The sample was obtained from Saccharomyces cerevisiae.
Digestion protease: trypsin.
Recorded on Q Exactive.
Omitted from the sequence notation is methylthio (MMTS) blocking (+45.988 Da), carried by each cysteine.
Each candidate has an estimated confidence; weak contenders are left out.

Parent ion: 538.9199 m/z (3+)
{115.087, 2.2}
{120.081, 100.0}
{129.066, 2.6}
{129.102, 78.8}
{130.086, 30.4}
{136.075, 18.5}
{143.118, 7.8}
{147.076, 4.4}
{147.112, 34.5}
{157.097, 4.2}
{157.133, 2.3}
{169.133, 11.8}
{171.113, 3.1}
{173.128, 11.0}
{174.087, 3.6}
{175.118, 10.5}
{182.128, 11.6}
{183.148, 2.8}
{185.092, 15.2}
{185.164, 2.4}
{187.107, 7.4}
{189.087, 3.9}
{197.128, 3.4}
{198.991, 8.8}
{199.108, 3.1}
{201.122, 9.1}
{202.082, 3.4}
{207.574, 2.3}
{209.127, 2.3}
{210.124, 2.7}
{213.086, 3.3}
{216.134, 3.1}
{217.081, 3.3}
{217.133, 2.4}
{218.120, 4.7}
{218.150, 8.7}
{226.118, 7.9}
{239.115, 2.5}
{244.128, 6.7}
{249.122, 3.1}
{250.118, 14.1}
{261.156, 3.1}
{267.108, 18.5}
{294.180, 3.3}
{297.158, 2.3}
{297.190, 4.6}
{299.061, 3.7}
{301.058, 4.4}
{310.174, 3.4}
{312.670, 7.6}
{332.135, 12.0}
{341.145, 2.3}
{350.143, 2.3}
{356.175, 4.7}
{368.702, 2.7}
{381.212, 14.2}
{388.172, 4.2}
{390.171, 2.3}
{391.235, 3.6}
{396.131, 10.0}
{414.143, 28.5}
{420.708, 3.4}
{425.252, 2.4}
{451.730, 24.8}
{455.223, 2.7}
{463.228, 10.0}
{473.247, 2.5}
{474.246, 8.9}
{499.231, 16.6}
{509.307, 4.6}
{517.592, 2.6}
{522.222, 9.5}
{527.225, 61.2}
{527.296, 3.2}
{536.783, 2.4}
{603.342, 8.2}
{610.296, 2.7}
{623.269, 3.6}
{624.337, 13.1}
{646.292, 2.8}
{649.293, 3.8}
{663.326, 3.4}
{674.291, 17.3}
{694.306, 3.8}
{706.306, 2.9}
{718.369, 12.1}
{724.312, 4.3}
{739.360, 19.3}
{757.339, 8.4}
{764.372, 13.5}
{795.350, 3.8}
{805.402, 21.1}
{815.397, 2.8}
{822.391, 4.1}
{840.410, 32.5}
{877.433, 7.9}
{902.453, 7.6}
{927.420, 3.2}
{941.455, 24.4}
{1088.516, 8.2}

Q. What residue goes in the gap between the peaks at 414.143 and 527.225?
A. The gap amounts to 113.082; the matching residue is leucine or isoleucine (L/I) at residue mass 113.084.

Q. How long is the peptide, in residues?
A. Its length is 13 residues.

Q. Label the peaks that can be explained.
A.
mz,ion
147.112,y1 +K
218.150,y2 +A
381.212,y3 +Y
509.307,y4 +K
624.337,y5 +D
312.670,y5^2
739.360,y6 +D
840.410,y7 +T
420.708,y7^2
941.455,y8 +T
1088.516,y9 +F
267.108,b2 +HE
414.143,b3 +M[Oxidation]
207.574,b3^2
527.225,b4 +I
674.291,b5 +F
388.172,b6^2 +T
129.102,y1-H2O
130.086,y1-NH3
201.122,y2-NH3
822.391,y7-H2O
350.143,b3-CH4SO
396.131,b3-H2O
463.228,b4-CH4SO
610.296,b5-CH4SO
757.339,b6-H2O
927.420,b8-CH4SO
239.115,a2
499.231,a4
189.087,internal TD-CO
216.134,internal DK-CO
217.081,internal TD
244.128,internal DK
249.122,internal FT
390.171,internal EM[Oxidation]I
522.222,internal DDKY
120.081,imm. F
136.075,imm. Y

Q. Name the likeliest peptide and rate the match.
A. HEM[Oxidation]IFTTDDKYAK, very strong

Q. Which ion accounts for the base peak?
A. m/z 120.081 is imm. F: the immonium ion of phenylalanine.

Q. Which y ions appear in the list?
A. y1, y2, y3, y4, y5, y6, y7, y8 and y9.

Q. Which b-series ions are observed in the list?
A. b2, b3, b4, b5 and b6.

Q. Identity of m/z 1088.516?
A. The ion y9 accounts for m/z 1088.516: the last 9 residues (FTTDDKYAK), charge 1+.